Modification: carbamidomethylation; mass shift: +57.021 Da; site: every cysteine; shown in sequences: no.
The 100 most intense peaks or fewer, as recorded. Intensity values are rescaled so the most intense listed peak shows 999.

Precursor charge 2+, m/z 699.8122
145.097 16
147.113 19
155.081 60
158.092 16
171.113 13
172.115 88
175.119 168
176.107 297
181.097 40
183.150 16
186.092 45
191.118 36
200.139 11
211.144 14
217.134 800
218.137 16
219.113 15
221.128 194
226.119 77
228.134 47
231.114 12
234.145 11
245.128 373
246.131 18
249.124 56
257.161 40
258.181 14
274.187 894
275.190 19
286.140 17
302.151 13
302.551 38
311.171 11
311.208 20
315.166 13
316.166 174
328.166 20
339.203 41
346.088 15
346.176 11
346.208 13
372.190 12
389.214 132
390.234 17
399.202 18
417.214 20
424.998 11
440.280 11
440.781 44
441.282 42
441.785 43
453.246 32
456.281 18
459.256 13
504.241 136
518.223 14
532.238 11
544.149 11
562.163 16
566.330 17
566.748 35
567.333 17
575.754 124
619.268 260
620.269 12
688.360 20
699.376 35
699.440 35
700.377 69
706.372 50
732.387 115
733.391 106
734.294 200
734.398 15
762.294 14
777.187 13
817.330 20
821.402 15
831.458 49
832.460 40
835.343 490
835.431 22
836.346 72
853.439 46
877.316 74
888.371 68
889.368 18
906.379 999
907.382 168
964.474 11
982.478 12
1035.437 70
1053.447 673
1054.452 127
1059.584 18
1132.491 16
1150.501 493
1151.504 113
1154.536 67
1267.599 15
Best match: FTPFATDDDDVR - 0.99
Modifications: none
Calculated mass: 1397.6099 Da
Bonds covered: 10 of 11
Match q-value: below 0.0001
Source protein: Alpha-amylase/subtilisin inhibitor (KK1_005895, A0A151U1V6)
Residues: 83-94
Species: Cajanus cajan
Order taken from the database: F1-T2
Fragment ions:
mz,ion
158.092,y1-NH3
175.119,y1
191.118,internal FA-CO
217.134,internal PF-CO
218.137,internal PF-CO iso1
219.113,internal FA
221.128,a2
231.114,b2-H2O
245.128,internal PF
246.131,internal PF iso1
249.124,b2
257.161,y2-NH3
274.187,y2
275.190,y2 iso1
316.166,internal PFA
328.166,b3-H2O
346.088,internal DDD
346.176,b3
372.190,y3-NH3
389.214,y3
417.214,internal TPFA
504.241,y4
518.223,y9-H2O^2
532.238,internal PFATD
566.748,y10-H2O^2
575.754,y10^2
619.268,y5
620.269,y5 iso1
734.294,y6
817.330,y7-H2O
835.343,y7
836.346,y7 iso1
888.371,y8-H2O
889.368,y8-H2O iso1
906.379,y8
907.382,y8 iso1
1035.437,y9-H2O
1053.447,y9
1054.452,y9 iso1
1132.491,y10-H2O
1150.501,y10
1151.504,y10 iso1

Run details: This one is from Cajanus cajan. Experimental condition: material: leaf. Cleavage enzyme: trypsin. The peptides were measured on Q Exactive HF.